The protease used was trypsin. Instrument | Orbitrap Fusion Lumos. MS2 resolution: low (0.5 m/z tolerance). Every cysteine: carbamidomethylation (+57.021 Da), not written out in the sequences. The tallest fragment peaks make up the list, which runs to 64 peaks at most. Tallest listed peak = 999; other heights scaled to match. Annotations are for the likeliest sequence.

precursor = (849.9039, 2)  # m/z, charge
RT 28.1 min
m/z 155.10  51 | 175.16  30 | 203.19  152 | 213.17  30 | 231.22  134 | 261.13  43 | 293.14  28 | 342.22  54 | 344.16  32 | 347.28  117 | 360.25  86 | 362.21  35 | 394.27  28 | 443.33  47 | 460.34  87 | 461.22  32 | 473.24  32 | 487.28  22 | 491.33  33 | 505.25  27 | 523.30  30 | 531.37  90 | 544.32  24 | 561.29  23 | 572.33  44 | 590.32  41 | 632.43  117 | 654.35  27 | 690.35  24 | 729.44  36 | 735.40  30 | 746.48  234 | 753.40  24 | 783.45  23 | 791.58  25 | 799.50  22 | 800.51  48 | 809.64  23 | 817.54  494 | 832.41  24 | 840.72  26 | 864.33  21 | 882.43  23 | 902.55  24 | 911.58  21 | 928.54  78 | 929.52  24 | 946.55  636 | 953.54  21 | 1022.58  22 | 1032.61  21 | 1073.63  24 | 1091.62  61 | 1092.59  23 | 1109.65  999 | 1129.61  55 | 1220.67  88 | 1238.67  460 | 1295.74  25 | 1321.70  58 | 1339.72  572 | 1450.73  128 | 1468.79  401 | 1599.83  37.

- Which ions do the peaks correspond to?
  y1 175.16
y3 347.28
y4 460.34
y5 531.37
y6 632.43
y7 746.48
y8 817.54
y9 946.55
y10 1109.65
y11 1238.67
y12 1339.72
y13 1468.79
y14 1599.83
b2 231.22
b3 360.25
b5 590.32
b6 753.40
b7 882.43
b8 953.54
y7-NH3 729.44
y8-H2O 799.50
y9-H2O 928.54
y10-H2O 1091.62
y11-H2O 1220.67
y12-H2O 1321.70
y13-H2O 1450.73
b2-H2O 213.17
b3-H2O 342.22
b5-H2O 572.33
b6-H2O 735.40
b7-H2O 864.33
a2 203.19

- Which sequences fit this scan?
  VMETEYEANTAIATR
Reliability: 99%
Other contenders: none in contention

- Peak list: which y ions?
  y1, y3, y4, y5, y6, y7, y8, y9, y10, y11, y12, y13 and y14.

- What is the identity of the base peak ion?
  The identity of the m/z 1109.65 peak is y10: the last 10 residues (YEANTAIATR), charge 1+.

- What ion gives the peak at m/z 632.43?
  m/z: 632.43 | Ion: y6 | Description: the last 6 residues (TAIATR), charge 1+

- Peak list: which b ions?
  b2, b3, b5, b6, b7 and b8.